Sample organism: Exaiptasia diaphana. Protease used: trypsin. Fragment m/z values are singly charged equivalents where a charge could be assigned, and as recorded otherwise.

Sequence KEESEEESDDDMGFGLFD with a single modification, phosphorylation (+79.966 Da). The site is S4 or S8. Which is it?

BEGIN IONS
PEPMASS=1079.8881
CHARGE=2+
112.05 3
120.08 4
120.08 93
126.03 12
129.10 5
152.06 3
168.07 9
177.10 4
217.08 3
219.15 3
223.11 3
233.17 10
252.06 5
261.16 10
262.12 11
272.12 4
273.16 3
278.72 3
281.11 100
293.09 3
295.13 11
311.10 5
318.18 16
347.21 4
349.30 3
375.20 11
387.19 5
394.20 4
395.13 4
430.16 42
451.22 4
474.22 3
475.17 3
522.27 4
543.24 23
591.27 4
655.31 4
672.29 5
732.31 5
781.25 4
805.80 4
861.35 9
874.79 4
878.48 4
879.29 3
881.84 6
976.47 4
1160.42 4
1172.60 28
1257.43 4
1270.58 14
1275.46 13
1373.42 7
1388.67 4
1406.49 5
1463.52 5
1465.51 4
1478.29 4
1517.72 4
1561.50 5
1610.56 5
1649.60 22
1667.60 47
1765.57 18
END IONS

It is S8, and not S4, that fits b4 at 474.22, b6 at 732.31 and b7 at 861.35. The position is S8, as in KEESEEES(ph)DDDMGFGLFD.

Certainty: 0.99
Annotation: imm F at 120.08, internal ES at 217.08, internal LF-CO at 233.17, internal LF at 261.16, internal GFG at 262.12, y2 at 281.11, internal FGL at 318.18, internal GFGL at 375.20, b3 at 387.19, y3 at 394.20, y4 at 451.22, b4 at 474.22, internal EESE at 475.17, y6 at 655.31, b6 at 732.31, b13 2+ at 781.25, b14-H3PO4 2+ at 805.80, b7 at 861.35, b15-NH3 2+ at 874.79, b10-H3PO4 at 1160.42, b11-H3PO4 at 1275.46, b11 at 1373.42, b12-H3PO4 at 1406.49, b13-H3PO4 at 1463.52, b13 at 1561.50, b14-H3PO4 at 1610.56, b15-H3PO4 at 1667.60, b15 at 1765.57